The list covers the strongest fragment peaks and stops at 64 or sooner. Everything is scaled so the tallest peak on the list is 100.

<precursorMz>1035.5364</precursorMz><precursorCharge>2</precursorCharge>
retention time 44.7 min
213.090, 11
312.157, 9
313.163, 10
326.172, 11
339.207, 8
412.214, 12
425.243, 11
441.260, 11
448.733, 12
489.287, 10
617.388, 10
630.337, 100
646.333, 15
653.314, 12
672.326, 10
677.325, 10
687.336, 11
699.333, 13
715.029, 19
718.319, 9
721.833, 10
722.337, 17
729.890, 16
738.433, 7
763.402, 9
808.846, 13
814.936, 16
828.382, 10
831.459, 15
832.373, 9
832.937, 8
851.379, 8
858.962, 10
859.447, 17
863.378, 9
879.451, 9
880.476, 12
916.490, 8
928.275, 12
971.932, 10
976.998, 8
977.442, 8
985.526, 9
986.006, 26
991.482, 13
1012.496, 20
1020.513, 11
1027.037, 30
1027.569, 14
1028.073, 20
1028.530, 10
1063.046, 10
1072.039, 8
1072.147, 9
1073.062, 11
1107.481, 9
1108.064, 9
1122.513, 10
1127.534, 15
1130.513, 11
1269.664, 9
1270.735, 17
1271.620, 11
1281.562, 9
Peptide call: VPDLNC(cam)TLVDLSLPMLNR 0.90
Mass error: -3.2 ppm
Precursor neutral mass: 2069.058 Da
Stretches of unproven order: P2-D3, N5-T7, L8-V9, L11-L13, P14-R18
Annotation: 630.34: y5; 1270.74: y11; 986.01: y17^2; 312.16: b3 +VPD; 425.24: b4 +L; 1012.50: b9; 1127.53: b10 +D; 977.00: y17-H2O^2; 1027.04: prec-NH3^2; 326.17: internal-PDL

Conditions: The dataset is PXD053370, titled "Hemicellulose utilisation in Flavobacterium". Sample organism: Flavobacterium sp. F52. Sample conditions: strain: DSM2064 (UW101); material: whole cells; medium: minimal A medium with xyloglucan. Protease used: trypsin. Which instrument? Orbitrap Fusion.